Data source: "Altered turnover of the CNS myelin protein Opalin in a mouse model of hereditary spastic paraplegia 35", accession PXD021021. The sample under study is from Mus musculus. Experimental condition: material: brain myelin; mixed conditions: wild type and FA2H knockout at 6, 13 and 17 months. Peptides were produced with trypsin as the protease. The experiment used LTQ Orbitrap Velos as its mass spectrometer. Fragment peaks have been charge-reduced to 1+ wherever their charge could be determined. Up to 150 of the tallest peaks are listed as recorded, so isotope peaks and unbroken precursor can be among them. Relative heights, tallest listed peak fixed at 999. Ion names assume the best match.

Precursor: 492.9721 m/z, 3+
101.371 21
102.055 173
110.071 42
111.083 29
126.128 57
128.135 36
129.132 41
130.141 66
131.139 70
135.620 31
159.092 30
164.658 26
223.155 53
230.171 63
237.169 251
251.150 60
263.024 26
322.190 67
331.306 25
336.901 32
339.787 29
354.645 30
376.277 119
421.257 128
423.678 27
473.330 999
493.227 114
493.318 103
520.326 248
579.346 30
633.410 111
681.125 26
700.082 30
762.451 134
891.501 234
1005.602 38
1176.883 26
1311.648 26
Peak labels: 376.28 y1+ +K(+229.16) | 473.33 y2+ +P | 237.17 y2++ | 251.15 b2+ +HI | 322.19 b3+ +A | 421.26 b4+ +V | 520.33 b5+ +V | 633.41 b6+ +L | 762.45 b7+ +E | 891.50 b8+ +E | 223.16 a2+ | 102.06 immonium E | 110.07 immonium H | 230.17 cleaved tag | 126.13 reporter ion | 128.14 reporter ion | 129.13 reporter ion | 130.14 reporter ion | 131.14 reporter ion
Rank 1: HIAVVLEEIPK(+229.16), almost certain, 99%
PTMs: a TMT 6/10/11-plex tag on K11
Chemical formula: C66[13C]4H118N15[15N]O18
Calculated mass: 1475.8915 Da
Matched intensity: 81%
Bond coverage: 9 of 10
Organism: Mus musculus